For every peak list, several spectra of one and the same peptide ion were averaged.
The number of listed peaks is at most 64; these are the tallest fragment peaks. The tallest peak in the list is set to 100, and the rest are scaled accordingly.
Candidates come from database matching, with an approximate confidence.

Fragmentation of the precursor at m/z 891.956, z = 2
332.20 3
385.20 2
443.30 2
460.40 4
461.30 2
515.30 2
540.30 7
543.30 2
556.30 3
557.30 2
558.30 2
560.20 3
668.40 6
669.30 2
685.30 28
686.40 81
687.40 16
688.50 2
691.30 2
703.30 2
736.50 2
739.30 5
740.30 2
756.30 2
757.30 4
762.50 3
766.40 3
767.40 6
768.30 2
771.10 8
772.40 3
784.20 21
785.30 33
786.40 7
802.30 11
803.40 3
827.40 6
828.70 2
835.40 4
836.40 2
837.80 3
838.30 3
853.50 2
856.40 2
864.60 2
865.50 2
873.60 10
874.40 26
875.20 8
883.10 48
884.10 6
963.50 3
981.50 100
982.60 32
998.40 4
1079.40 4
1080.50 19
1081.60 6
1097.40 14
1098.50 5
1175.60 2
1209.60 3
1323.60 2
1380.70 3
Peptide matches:
1) ELC[+57.0215]GNEVPVVPEQGKK (very high)
Chemical formula: C76H127N21O26S
Explained intensity: 77%
Species: Rattus norvegicus
Order not fixed by the main ion series: G4-N5, P8-V9, P11-Q13, G14-K16
Ion assignments:
332.20 3 y3
385.20 2 ?
443.30 2 ?
460.40 4 ?
461.30 2 ?
515.30 2 ?
540.30 7 ?
543.30 2 ?
556.30 3 ?
557.30 2 ?
558.30 2 ?
560.20 3 ?
668.40 6 ?
669.30 2 ?
685.30 28 b6-H2O
686.40 81 y6
687.40 16 y6 isotope
688.50 2 ?
691.30 2 ?
703.30 2 b6
736.50 2 ?
739.30 5 ?
740.30 2 ?
756.30 2 ?
757.30 4 ?
762.50 3 ?
766.40 3 ?
767.40 6 y7-H2O
768.30 2 ?
771.10 8 y14++
772.40 3 ?
784.20 21 b7-H2O
785.30 33 y7
786.40 7 y7 isotope
802.30 11 b7
803.40 3 b7 isotope
827.40 6 y15++
828.70 2 ?
835.40 4 ?
836.40 2 ?
837.80 3 ?
838.30 3 ?
853.50 2 ?
856.40 2 ?
864.60 2 ?
865.50 2 ?
873.60 10 ?
874.40 26 ?
875.20 8 ?
883.10 48 prec-H2O++
884.10 6 ?
963.50 3 y9-H2O
981.50 100 y9
982.60 32 y9 isotope
998.40 4 b9
1079.40 4 b10-H2O
1080.50 19 y10
1081.60 6 y10 isotope
1097.40 14 b10
1098.50 5 b10 isotope
1175.60 2 ?
1209.60 3 y11
1323.60 2 ?
1380.70 3 y13

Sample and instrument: The sample derives from Rattus norvegicus. Ion dissociation was performed by CID. Fragment tolerance: 0.5 m/z.